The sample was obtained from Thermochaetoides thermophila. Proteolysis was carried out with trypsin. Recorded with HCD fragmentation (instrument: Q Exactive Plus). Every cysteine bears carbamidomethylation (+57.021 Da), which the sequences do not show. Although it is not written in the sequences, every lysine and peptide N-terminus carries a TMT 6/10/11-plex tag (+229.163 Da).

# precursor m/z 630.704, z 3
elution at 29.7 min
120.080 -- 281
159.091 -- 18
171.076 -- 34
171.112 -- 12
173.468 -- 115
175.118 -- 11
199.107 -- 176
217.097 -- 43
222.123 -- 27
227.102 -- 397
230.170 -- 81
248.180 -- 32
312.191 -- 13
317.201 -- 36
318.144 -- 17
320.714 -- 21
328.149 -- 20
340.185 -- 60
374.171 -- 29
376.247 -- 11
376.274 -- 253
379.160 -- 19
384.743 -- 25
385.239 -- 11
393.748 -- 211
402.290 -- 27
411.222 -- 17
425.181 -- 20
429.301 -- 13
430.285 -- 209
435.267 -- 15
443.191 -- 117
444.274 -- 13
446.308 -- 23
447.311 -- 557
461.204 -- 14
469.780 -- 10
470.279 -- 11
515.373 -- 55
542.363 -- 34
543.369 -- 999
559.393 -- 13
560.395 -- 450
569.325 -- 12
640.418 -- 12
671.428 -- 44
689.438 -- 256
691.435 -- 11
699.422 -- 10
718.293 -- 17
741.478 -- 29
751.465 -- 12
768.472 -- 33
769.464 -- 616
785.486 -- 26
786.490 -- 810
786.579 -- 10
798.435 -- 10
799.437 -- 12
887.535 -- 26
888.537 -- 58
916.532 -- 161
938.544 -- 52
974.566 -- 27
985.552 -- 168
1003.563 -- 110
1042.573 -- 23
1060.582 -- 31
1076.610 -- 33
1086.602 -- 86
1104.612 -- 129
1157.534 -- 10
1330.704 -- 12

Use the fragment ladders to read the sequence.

Precursor (3+) at m/z 630.704: neutral mass 1889.090 Da.

y ions read from the C-terminal end; the starting point is water plus a proton (19.018):
y1 376.274: +357.256 = K(+229.16)
y2 447.311: +71.037 = A
y3 560.395: +113.084 = L/I
y4 689.438: +129.043 = E
y5 786.490: +97.052 = P
y6 887.535: +101.045 = T
y7 974.566: +87.031 = S
Remainder from the last y ion to MH+: 915.53 = residues left unassigned

From the N-terminus, the b series, with one proton (1.007) as its origin:
b1 317.201: +316.194 = S with the terminal +229.16
b2 430.285: +113.084 = L/I
b3 543.369: +113.084 = L/I
b4 640.418: +97.049 = P
b5 769.464: +129.046 = E
b6 916.532: +147.068 = F
b7 1003.563: +87.031 = S
b8 1104.612: +101.049 = T
b10 1330.704: +226.092 = perhaps E + P (order unknown)
Last b -> MH+ - H2O (whole peptide): 541.38 = residues left unassigned

Peptide matched to the spectrum: SIIPEFSTPEIAK, computed mass 1889.092 Da. The steps do not tell L from I, so the letters chosen there are not shown by the ladders.

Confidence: confident
Peak labels:
120.080 imm. F
171.112 int(TP-CO)
199.107 int(TP)
227.102 int(PE)
230.170 tag ion
317.201 b1
328.149 int(TPE)
340.185 int(IPE)
374.171 int(PEF)
376.274 y1
384.743 y5-H2O^2
385.239 y5-NH3^2
393.748 y5^2
402.290 a2
411.222 int(PEIA)
429.301 y2-H2O
430.285 b2
435.267 y6-H2O^2
444.274 y6^2
447.311 y2
461.204 int(PEFS)
515.373 a3
543.369 b3
560.395 y3
640.418 b4
671.428 y4-H2O
689.438 y4
768.472 y5-H2O
769.464 b5
786.490 y5
887.535 y6
888.537 a6
916.532 b6
974.566 y7
985.552 b7-H2O
1003.563 b7
1076.610 a8
1086.602 b8-H2O
1104.612 b8
1330.704 b10